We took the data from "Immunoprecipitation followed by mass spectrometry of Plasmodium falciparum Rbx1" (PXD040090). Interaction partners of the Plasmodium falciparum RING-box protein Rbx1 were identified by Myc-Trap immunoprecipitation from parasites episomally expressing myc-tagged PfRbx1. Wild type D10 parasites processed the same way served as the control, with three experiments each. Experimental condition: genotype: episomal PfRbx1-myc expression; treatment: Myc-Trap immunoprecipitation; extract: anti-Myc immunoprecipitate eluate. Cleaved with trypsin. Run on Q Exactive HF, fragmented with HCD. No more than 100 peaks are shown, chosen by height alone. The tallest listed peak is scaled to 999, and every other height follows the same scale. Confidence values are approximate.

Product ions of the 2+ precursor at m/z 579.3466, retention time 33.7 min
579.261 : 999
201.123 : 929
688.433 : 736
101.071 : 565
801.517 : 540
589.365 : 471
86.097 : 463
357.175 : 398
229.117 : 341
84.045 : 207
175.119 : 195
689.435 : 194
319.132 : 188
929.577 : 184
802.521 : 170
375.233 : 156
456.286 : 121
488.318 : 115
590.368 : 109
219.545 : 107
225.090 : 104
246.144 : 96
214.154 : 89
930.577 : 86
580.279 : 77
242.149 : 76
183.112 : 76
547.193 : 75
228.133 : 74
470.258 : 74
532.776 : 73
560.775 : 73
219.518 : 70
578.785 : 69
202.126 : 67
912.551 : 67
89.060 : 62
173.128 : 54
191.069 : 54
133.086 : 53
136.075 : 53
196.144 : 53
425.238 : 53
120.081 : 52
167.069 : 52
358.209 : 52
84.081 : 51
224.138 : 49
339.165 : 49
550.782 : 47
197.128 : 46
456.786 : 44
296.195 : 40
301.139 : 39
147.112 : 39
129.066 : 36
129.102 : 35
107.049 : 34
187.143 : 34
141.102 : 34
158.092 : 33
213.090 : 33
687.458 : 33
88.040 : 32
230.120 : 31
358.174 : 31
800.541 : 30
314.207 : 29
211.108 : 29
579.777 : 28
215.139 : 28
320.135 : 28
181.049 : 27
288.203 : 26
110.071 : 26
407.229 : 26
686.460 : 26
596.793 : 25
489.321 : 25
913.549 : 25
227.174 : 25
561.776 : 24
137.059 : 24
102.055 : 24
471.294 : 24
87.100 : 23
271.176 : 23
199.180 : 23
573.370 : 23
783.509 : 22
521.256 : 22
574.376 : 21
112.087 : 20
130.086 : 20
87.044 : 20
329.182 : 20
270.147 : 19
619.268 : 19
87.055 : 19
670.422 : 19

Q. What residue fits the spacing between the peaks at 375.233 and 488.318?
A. Peak-to-peak difference 113.085; matches leucine or isoleucine (L/I), residue mass 113.084.

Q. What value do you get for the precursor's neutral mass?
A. The calculation (m/z − 1.00728) × 2 returns 1156.679 Da.

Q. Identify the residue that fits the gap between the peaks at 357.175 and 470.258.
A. Difference 113.083, in line with leucine or isoleucine (L/I) (residue mass 113.084).

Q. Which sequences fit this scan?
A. DLQIVTISLR, high

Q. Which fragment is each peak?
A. 175.119 [y1], 288.203 [y2], 375.233 [y3], 488.318 [y4], 589.365 [y5], 688.433 [y6], 801.517 [y7], 929.577 [y8], 229.117 [b2], 357.175 [b3], 470.258 [b4], 158.092 [y1-NH3], 271.176 [y2-NH3], 358.209 [y3-NH3], 471.294 [y4-NH3], 670.422 [y6-H2O], 783.509 [y7-H2O], 912.551 [y8-NH3], 456.286 [y8-H2O^2], 211.108 [b2-H2O], 339.165 [b3-H2O], 88.040 [a1], 201.123 [a2], 329.182 [a3], 187.143 [int. TI-CO], 197.128 [int. TI-H2O], 214.154 [int. LQ-CO], 215.139 [int. TI], 242.149 [int. LQ], 296.195 [int. IVT-H2O], 314.207 [int. IVT], 84.045 [imm(Q-NH3)], 86.097 [imm(L/I)], 101.071 [imm(Q)], 112.087 [imm(R-NH3)], 87.100 [imm(L/I) 13C], 202.126 [a2 13C], 230.120 [b2 13C], 456.786 [y8-H2O^2 13C], 489.321 [y4 13C], 590.368 [y5 13C], 689.435 [y6 13C], 802.521 [y7 13C], 913.549 [y8-NH3 13C], 930.577 [y8 13C]

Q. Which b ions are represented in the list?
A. b2, b3 and b4.

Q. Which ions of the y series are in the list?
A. y1, y2, y3, y4, y5, y6, y7 and y8.